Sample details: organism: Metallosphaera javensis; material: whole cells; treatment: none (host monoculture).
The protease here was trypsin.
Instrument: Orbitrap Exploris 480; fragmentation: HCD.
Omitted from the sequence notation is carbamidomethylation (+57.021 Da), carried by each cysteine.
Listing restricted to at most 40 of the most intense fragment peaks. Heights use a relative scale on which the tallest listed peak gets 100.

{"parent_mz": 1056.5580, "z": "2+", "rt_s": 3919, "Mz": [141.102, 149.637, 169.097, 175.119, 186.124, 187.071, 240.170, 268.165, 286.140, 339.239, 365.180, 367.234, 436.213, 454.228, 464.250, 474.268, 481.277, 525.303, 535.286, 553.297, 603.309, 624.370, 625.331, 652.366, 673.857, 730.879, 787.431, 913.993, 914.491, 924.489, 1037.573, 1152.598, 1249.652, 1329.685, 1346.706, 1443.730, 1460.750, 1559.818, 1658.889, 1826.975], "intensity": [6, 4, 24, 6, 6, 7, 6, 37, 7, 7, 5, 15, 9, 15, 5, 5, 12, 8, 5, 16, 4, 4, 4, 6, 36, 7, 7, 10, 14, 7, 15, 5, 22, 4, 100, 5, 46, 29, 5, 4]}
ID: EGVPAVVNPPDLHAIEEAVR
Certainty: 0.99
Mods: none
Molecular formula: C93H150N26O30
Calculated mass: 2111.1011 Da
Share of listed intensity explained: 93%
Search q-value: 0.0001
Neutral mass: 2111.101 Da
Fragment assignments:
m/z 175.119: y1
m/z 474.268: y4
m/z 603.309: y5
m/z 787.431: y7
m/z 924.489: y8
m/z 1037.573: y9
m/z 1152.598: y10
m/z 1249.652: y11
m/z 625.331: y11²⁺
m/z 1346.706: y12
m/z 673.857: y12²⁺
m/z 1460.750: y13
m/z 730.879: y13²⁺
m/z 1559.818: y14
m/z 1658.889: y15
m/z 1826.975: y17
m/z 913.993: y17²⁺
m/z 187.071: b2
m/z 286.140: b3
m/z 454.228: b5
m/z 553.297: b6
m/z 652.366: b7
m/z 1329.685: y12-NH3
m/z 1443.730: y13-NH3
m/z 365.180: b4-H2O
m/z 535.286: b6-H2O
m/z 525.303: a6
m/z 624.370: a7
m/z 141.102: int PA-CO
m/z 169.097: int PA
m/z 268.165: int VPA
m/z 367.234: int VPAV
m/z 481.277: int PAVVN
m/z 914.491: y17²⁺+i